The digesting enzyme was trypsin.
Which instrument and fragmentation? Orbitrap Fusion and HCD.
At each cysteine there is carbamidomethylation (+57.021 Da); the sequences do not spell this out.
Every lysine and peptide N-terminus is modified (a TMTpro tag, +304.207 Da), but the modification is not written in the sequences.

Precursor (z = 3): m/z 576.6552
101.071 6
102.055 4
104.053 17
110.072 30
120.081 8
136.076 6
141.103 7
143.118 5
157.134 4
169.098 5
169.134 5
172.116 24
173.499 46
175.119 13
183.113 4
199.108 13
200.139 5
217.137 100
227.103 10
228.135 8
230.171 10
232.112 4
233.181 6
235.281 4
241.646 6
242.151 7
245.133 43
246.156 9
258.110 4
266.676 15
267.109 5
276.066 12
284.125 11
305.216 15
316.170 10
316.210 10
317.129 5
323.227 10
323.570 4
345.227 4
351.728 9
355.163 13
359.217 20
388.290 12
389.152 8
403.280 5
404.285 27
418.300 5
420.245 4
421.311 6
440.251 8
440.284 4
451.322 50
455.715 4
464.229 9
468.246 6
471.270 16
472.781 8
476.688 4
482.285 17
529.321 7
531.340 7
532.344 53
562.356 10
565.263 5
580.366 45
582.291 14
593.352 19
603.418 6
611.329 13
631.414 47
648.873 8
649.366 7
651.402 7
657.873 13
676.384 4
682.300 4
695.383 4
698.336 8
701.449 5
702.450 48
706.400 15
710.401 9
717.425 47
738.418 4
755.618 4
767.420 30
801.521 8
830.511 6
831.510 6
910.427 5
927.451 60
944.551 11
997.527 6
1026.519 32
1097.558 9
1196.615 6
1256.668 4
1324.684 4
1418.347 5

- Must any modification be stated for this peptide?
  None to report.

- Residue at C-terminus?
  Arginine (R).

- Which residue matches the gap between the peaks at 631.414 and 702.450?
  Between the peaks lies a gap of 71.036, matching alanine (A), for which the residue mass is 71.037.

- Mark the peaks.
  y1 +R = 175.12, y2 +A = 246.16, y3 +V = 345.23, y4 +H = 482.29, y4 2+ = 241.65, y5 +E = 611.33, y6 +V = 710.40, y7 +G = 767.42, y8 +C = 927.45, y8 2+ = 464.23, y9 +V = 1026.52, y10 +A = 1097.56, y11 +V = 1196.62, y12 +Q = 1324.68, b1 +V = 404.29, b2 +Q = 532.34, b3 +V = 631.41, b4 +A = 702.45, b5 +V = 801.52, y8-NH3 = 910.43, y8-NH3 2+ = 455.72, a3 = 603.42, VCG internal = 317.13, imm Q = 101.07, imm E = 102.06, imm H = 110.07, tag ion = 305.22

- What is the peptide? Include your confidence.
  1. VQVAVCGVEHVAR (near certain, 99%)

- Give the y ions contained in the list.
  y1, y2, y3, y4, y5, y6, y7, y8, y9, y10, y11 and y12.

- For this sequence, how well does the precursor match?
  -2.0 ppm, based on a calculated m/z of 576.6564.

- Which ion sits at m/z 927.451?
  The signal at m/z 927.451 is annotated y8: the last 8 residues (CGVEHVAR), charge 1+.